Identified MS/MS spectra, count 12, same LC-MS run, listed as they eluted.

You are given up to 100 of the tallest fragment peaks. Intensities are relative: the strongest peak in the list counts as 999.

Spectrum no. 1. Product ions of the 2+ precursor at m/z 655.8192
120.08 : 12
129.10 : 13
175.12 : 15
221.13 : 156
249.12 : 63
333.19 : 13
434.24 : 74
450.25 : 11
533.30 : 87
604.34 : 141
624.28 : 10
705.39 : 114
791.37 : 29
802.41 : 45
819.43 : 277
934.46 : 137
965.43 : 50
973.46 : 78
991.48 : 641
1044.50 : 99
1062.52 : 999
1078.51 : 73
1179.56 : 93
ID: TFAGDNTAVTASR (almost certain)
Modifications: none; Molecular formula: C54H87N17O21; Precursor error: -1.8 ppm
Annotated peaks: 120.08: imm. F, 175.12: y1+, 221.13: a2+, 249.12: b2+, 333.19: y3+, 434.24: y4+, 533.30: y5+, 604.34: y6+, 705.39: y7+, 802.41: y8-NH3+, 819.43: y8+, 934.46: y9+, 973.46: y10-H2O+, 991.48: y10+, 1044.50: y11-H2O+, 1062.52: y11+

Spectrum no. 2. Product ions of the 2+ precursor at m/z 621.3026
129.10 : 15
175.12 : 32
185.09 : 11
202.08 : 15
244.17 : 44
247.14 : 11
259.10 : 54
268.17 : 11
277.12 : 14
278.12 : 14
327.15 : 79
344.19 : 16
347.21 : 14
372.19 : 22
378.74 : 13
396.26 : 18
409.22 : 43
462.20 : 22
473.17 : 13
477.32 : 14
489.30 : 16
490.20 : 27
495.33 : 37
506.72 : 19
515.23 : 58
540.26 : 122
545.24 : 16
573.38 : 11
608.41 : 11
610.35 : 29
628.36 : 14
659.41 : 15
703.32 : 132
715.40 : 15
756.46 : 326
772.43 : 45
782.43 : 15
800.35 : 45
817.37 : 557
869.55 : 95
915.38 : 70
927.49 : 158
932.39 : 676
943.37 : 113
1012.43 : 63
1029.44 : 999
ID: IVPDNYMYAR (almost certain)
Modifications: none; Molecular formula: C56H84N14O16S; Precursor error: -0.3 ppm
Annotated peaks: 175.12: y1+, 409.22: y3+, 490.20: int PDNY, 506.72: y8-NH3++, 515.23: y8++, 540.26: y4+, 703.32: y5+, 817.37: y6+, 932.39: y7+, 1029.44: y8+

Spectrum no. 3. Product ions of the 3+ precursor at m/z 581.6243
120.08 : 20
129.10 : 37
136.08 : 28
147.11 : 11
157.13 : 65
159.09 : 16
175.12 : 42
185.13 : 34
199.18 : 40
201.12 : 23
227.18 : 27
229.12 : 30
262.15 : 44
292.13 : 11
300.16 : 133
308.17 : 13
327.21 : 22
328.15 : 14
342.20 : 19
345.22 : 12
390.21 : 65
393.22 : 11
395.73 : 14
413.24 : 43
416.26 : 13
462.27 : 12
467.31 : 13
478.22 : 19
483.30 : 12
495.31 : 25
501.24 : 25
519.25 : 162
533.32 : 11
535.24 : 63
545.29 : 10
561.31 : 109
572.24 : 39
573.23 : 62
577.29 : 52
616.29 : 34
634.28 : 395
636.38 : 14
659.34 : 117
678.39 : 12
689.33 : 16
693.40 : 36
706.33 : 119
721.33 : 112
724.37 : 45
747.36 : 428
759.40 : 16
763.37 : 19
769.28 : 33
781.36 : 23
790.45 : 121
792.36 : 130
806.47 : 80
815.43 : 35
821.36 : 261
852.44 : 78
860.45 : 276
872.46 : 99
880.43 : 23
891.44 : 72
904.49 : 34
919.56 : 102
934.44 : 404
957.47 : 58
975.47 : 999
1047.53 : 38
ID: AHVGPVYQVAWSADSR (highly likely)
Modifications: none; Molecular formula: C78H115N23O23; Precursor error: -1.5 ppm
Annotated peaks: 136.08: imm. Y, 159.09: imm. W, 175.12: y1+, 262.15: y2+, 308.17: b3+, 501.24: y9-H2O++, 533.32: a6+, 535.24: y5+, 561.31: b6+, 721.33: y6+, 724.37: b7+, 792.36: y7+, 852.44: b8+
Probably co-isolated: LLIDEVSSER (2+), giving 227.18: b2+, 478.22: y4+, 577.29: y5+, 706.33: y6+, 821.36: y7+, 934.44: y8+, 1047.53: y9+

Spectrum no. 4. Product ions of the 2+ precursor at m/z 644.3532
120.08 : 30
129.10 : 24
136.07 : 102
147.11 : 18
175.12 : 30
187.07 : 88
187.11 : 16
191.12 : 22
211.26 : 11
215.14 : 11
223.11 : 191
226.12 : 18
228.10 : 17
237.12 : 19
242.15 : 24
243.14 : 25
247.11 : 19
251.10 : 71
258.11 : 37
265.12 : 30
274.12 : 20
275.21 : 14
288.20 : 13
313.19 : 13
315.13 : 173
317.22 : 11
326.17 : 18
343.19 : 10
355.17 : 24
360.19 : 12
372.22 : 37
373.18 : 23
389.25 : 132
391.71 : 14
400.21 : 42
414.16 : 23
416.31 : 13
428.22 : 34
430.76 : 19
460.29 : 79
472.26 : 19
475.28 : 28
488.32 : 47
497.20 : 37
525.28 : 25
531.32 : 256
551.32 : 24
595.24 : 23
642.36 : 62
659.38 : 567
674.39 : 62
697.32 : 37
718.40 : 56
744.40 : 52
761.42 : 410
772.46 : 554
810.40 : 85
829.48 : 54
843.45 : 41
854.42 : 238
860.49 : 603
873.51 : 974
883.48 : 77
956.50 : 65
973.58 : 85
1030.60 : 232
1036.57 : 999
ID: DAAGILSVLSWR (highly likely)
Modifications: none; Molecular formula: C58H94N16O17; Precursor error: -5.0 ppm
Annotated peaks: 175.12: y1+, 187.07: b2+, 258.11: b3+, 315.13: b4+, 400.21: a5+, 428.22: b5+, 430.76: y7++, 551.32: y10++, 642.36: y5-H2O+, 843.45: y7-NH3+, 860.49: y7+, 973.58: y8+, 1030.60: y9+
Probably co-isolated: SYYTLQAATLR (2+), giving 251.10: b2+, 288.20: y2+, 389.25: y3+, 414.16: b3+, 460.29: y4+, 531.32: y5+, 659.38: y6+, 772.46: y7+, 873.51: y8+, 1036.57: y9+

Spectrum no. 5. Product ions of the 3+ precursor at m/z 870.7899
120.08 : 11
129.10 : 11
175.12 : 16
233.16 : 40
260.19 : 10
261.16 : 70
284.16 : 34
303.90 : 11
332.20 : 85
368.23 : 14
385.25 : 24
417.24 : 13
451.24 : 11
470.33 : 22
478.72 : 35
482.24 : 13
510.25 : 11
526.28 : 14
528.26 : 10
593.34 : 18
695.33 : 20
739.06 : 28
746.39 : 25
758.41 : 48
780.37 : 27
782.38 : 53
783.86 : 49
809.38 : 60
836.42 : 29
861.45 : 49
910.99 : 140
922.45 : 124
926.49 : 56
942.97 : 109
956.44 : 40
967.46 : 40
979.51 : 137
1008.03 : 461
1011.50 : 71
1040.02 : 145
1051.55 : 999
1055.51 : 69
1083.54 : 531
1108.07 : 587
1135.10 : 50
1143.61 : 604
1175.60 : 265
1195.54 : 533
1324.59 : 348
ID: LFAISGHVNRPVTVEEEM[Oxidation]SIPLR (highly likely)
Modifications: oxidation on M18; Molecular formula: C115H188N32O35S; Precursor error: -6.0 ppm
Annotated peaks: 120.08: imm. F, 175.12: y1+, 233.16: a2+, 261.16: b2+, 332.20: b3+, 368.23: y3-NH3+, 385.25: y3+, 526.28: int PVTVE, 861.45: y7+, 910.99: y16-CH4SO++, 926.49: y8-CH4SO+, 942.97: y16++, 1008.03: y18-CH4SO++, 1040.02: y18++, 1051.55: y19-CH4SO++, 1083.54: y19++, 1143.61: y21-CH4SO++, 1175.60: y21++

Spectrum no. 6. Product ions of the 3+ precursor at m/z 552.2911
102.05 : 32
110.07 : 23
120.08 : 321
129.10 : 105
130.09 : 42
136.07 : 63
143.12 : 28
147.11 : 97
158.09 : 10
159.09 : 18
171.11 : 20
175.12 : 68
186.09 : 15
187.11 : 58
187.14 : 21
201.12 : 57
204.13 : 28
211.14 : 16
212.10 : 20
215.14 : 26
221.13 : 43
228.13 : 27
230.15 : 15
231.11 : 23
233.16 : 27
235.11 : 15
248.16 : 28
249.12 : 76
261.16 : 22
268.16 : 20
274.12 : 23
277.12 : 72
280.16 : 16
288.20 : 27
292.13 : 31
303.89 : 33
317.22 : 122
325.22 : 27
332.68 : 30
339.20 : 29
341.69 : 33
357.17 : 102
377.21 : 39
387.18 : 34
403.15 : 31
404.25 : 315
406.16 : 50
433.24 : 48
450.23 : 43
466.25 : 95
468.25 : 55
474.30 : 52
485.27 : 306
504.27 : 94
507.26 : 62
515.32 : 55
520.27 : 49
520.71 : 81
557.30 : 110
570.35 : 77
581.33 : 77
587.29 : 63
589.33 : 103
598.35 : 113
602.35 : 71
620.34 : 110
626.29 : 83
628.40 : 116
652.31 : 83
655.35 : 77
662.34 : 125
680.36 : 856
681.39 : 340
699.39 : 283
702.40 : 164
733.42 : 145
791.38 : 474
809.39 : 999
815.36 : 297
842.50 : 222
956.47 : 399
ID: KLNELTFEEFSGLK (almost certain)
Modifications: none; Molecular formula: C76H119N17O24; Precursor error: -6.0 ppm
Annotated peaks: 102.05: imm. E, 120.08: imm. F, 129.10: y1-H2O+, 130.09: y1-NH3+, 143.12: int GL-CO, 147.11: y1+, 171.11: int GL, 187.14: int LT-CO, 215.14: int LT, 221.13: int TF-CO, 228.13: int LN, 231.11: int TF-H2O, 235.11: int FS, 249.12: int TF, 274.12: int FSG-H2O, 277.12: int FE, 292.13: int FSG, 317.22: y3+, 339.20: b3-NH3+, 341.69: b6-NH3++, 357.17: int LNE, 404.25: y4+, 406.16: int FEE, 468.25: b4-NH3+, 485.27: b4+, 520.27: y9-H2O++, 570.35: a5+, 581.33: b5-NH3+, 598.35: b5+, 662.34: y6-H2O+, 680.36: y6+, 681.39: b6-H2O+, 699.39: b6+, 791.38: y7-H2O+, 809.39: y7+, 956.47: y8+

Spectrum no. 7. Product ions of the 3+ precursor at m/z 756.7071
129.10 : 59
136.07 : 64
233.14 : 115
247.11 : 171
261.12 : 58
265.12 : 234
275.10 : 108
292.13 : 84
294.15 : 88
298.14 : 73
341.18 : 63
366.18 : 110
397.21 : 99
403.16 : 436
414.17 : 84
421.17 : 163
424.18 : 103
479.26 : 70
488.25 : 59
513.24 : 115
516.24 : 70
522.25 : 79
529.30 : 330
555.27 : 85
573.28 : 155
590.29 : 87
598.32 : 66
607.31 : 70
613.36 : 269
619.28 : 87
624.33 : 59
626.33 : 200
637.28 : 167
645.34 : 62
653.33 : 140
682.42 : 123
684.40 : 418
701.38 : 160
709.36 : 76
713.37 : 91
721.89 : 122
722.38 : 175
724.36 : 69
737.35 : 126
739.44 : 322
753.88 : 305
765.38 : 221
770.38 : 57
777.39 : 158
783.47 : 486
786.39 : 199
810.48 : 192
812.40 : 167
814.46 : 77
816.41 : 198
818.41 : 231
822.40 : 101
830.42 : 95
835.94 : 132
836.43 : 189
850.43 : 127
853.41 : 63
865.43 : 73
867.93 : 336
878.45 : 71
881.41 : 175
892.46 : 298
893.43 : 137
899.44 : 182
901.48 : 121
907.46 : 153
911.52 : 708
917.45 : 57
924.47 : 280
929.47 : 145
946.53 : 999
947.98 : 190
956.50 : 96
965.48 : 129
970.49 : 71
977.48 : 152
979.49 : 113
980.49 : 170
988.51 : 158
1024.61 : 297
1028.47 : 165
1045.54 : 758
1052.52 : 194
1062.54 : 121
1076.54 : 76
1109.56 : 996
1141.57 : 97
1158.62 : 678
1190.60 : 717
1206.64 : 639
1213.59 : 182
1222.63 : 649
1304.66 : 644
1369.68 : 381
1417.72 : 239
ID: EYQIVEHFLGSSLKDEVM[Oxidation]K (almost certain)
Modifications: oxidation on M18; Molecular formula: C101H158N24O33S; Precursor error: -6.6 ppm
Annotated peaks: 129.10: y1-H2O+, 136.07: imm. Y, 265.12: a2+, 275.10: b2-H2O+, 294.15: y2+, 366.18: int VEH, 403.16: b3-H2O+, 414.17: int EHF, 421.17: b3+, 479.26: int IVEH, 513.24: int VEHF, 516.24: b4-H2O+, 522.25: y4+, 555.27: y10++, 573.28: y5-CH4SO+, 619.28: y5-H2O+, 637.28: y5+, 701.38: y6-CH4SO+, 753.88: y13++, 765.38: y6+, 814.46: y7-CH4SO+, 816.41: b14++, 818.41: y14++, 865.43: b15-NH3++, 867.93: y15++, 878.45: y7+, 881.41: b7-H2O+, 924.47: y16++, 929.47: b16-H2O++, 965.48: y8+, 979.49: b17-NH3++, 988.51: y17++, 1028.47: b8-H2O+, 1045.54: y10-CH4SO+, 1052.52: y9+, 1109.56: y10+, 1141.57: b9-H2O+, 1222.63: y11+, 1369.68: y12+

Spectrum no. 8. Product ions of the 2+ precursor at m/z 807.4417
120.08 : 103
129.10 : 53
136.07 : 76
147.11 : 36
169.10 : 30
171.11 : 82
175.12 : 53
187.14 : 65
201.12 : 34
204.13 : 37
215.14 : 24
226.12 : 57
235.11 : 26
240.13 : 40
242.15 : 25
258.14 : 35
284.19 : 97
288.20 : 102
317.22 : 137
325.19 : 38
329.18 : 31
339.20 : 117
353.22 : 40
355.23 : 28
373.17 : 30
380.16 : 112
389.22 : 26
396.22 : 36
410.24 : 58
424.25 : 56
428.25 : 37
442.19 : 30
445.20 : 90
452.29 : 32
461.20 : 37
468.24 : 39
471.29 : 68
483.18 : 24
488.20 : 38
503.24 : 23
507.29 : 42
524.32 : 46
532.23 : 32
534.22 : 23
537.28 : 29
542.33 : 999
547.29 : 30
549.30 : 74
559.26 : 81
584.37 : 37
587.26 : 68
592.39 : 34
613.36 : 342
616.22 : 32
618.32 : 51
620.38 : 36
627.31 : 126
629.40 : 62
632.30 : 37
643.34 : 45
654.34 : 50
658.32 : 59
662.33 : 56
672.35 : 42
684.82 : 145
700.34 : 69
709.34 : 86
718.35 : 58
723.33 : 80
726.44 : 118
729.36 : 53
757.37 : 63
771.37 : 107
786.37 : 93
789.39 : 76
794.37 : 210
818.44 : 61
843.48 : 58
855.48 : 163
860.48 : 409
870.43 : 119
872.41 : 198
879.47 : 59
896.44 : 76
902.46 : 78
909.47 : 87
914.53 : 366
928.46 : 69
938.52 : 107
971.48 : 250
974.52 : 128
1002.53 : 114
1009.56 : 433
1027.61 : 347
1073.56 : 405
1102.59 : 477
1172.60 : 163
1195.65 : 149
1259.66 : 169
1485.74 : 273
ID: VALASVAM[Oxidation]ELAPQLGK (almost certain)
Modifications: oxidation on M8; Molecular formula: C71H124N18O22S; Precursor error: -10.5 ppm
Annotated peaks: 129.10: y1-H2O+, 147.11: y1+, 171.11: b2+, 204.13: y2+, 240.13: int ASV-H2O, 258.14: int ASV, 284.19: b3+, 317.22: y3+, 329.18: int ASVA, 339.20: int PQL, 355.23: b4+, 410.24: int LAPQ, 424.25: b5-H2O+, 428.25: y8++, 461.20: int AM[Oxidation]EL, 537.28: y10++, 542.33: y5+, 613.36: y6+, 726.44: y7+, 855.48: y8+, 870.43: b9-H2O+, 938.52: y9-CH4SO+, 1002.53: y9+, 1009.56: y10-CH4SO+, 1073.56: y10+, 1259.66: y12+

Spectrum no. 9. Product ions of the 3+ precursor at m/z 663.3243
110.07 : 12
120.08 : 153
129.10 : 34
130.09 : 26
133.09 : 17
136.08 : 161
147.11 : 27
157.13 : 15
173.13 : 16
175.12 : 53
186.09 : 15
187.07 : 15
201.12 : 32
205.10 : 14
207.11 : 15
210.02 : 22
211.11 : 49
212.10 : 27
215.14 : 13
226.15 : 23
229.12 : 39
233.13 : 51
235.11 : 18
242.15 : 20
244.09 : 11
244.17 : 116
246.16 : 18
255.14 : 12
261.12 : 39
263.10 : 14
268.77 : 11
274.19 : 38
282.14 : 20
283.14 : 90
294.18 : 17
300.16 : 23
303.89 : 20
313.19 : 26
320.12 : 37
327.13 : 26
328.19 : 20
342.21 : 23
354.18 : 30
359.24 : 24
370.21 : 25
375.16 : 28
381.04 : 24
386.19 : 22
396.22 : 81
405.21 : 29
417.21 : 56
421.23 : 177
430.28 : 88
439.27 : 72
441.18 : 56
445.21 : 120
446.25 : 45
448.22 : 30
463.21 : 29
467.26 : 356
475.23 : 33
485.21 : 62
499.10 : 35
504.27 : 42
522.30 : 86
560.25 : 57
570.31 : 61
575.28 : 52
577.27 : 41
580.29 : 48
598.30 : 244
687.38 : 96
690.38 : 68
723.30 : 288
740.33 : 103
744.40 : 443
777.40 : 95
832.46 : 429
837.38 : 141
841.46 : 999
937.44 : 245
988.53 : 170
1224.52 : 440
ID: EGLYYNPYFPGGAIAMPK (almost certain)
Modifications: none; Molecular formula: C95H134N20O25S; Precursor error: -2.0 ppm
Annotated peaks: 120.08: imm. F, 129.10: y1-H2O+, 130.09: y1-NH3+, 136.08: imm. Y, 147.11: y1+, 186.09: int GGA, 187.07: b2+, 212.10: int NP, 226.15: y2-H2O+, 233.13: int PY-CO, 242.15: int GAI, 244.17: y2+, 261.12: int PY, 282.14: b3-H2O+, 283.14: int PGGA, 300.16: b3+, 313.19: int GAIA, 327.13: int YY, 375.16: int YNP, 396.22: int PGGAI, 421.23: y9++, 445.21: b4-H2O+, 446.25: y4+, 463.21: b4+, 467.26: int PGGAIA, 687.38: y7+, 723.30: b6-NH3+, 740.33: b6+, 744.40: y8+, 837.38: b7+, 841.46: y9+, 988.53: y10+

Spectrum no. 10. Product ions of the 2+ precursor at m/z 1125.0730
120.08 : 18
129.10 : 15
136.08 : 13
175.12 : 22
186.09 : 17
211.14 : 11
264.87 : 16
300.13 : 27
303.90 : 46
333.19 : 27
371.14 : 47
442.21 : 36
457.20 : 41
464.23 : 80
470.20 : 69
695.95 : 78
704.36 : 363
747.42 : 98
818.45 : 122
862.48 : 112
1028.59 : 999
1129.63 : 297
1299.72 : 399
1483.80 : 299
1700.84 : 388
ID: NGQSVDTTM[Oxidation]GLTPLAGLIMGTR (highly likely)
Modifications: oxidation on M9; Molecular formula: C93H161N27O33S2; Precursor error: +5.5 ppm
Annotated peaks: 175.12: y1+, 186.09: int GQ, 211.14: int PL, 300.13: b3+, 333.19: y3+, 464.23: y4+, 747.42: y7+, 818.45: y8+, 1028.59: y10+, 1129.63: y11+

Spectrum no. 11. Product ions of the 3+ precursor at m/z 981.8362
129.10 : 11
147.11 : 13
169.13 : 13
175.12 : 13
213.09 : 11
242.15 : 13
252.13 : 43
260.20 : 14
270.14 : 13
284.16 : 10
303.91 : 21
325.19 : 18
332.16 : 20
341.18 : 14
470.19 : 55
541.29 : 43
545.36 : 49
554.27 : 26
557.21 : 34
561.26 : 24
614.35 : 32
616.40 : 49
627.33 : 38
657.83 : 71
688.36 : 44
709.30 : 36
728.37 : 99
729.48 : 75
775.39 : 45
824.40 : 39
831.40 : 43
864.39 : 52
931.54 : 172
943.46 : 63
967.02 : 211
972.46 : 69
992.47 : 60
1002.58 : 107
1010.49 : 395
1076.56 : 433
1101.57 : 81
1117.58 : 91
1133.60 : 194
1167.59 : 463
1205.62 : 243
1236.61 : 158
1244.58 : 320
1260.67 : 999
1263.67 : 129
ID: AYPVSGLSPDAADPATAVGSNASDLATALLK (highly likely)
Modifications: none; Molecular formula: C128H207N33O46; Precursor error: -0.2 ppm
Annotated peaks: 129.10: y1-H2O+, 147.11: y1+, 213.09: int PD, 252.13: int PAT-H2O, 260.20: y2+, 270.14: int PAT, 284.16: int PVS, 332.16: b3+, 470.19: int PDAAD, 541.29: int PVSGLS, 545.36: y5+, 616.40: y6+, 688.36: b7+, 729.48: y7+, 775.39: b8+, 931.54: y9+, 1002.58: y10+, 1244.58: b13+, 1260.67: y13+

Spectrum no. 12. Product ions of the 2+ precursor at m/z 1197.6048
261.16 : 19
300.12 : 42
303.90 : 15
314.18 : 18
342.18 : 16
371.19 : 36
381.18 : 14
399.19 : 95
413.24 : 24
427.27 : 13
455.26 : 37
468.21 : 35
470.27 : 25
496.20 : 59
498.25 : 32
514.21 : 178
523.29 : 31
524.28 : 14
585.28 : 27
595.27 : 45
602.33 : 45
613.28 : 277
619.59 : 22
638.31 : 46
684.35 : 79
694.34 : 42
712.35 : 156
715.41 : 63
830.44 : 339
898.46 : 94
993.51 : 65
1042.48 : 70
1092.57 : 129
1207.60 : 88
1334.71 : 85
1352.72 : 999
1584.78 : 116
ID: VPSDVDVVC[Carbamidomethyl]APPFLFLDYVNK (highly likely)
Modifications: carbamidomethylation on C9; Molecular formula: C112H168N24O32S; Precursor error: -1.1 ppm
Annotated peaks: 261.16: y2+, 300.12: int PSD, 342.18: int PPF, 371.19: a4+, 381.18: b4-H2O+, 399.19: b4+, 413.24: int VDVV, 455.26: int PPFL, 498.25: b5+, 514.21: int PSDVD, 523.29: y4+, 595.27: b6-H2O+, 602.33: int PPFLF, 613.28: b6+, 638.31: y5+, 684.35: a7+, 694.34: b7-H2O+, 712.35: b7+, 715.41: int PPFLFL, 898.46: y7+, 1042.48: b10+, 1334.71: y11-H2O+, 1352.72: y11+

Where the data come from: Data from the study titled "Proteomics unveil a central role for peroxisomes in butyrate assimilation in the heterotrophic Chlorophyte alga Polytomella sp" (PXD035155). This one is from Polytomella sp. SAG 198.80. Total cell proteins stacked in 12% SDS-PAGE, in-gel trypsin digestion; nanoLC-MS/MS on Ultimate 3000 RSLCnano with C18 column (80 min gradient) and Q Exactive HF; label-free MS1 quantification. Conditions of this sample: strain: SAG 198.80; material: cells; medium: HAP medium with acetate (1 gC/L); time: exponential growth phase. The protein sample was treated with trypsin for digestion. Acquisition instrument: Q Exactive HF.